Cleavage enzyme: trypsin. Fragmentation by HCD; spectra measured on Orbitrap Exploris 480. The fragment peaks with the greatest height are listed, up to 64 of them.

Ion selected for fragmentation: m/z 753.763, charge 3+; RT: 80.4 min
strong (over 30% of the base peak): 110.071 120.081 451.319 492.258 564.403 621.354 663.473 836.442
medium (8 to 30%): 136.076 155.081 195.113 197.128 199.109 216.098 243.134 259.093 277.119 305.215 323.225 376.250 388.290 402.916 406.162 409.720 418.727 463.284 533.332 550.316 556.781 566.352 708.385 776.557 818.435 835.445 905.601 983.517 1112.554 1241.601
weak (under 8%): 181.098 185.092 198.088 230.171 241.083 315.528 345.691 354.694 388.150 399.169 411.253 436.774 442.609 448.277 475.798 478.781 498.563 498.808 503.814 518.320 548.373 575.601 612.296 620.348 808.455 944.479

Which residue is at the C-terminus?
That is lysine (K).

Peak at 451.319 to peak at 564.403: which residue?
For a gap of 113.084, the match is leucine or isoleucine (L/I), with residue mass 113.084.

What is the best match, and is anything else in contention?
[+304.2071]-ASSASQFEELEIVLK[+304.2071]
P(correct): 99%

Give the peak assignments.
ion	m/z
imm F	120.081
internal SQ-H2O	198.088
internal SQ	216.098
internal EE-H2O	241.083
internal EL	243.134
internal EE	259.093
internal FE	277.119
tag ion	305.215
b1	376.250
internal FEE-H2O	388.150
internal FEE	406.162
y1	451.319
b2	463.284
b3	550.316
y2	564.403
b4	621.354
y3	663.473
b5	708.385
y4	776.557
a6	808.455
b6-H2O	818.435
b6	836.442
y5	905.601
b7	983.517
b8	1112.554
b9	1241.601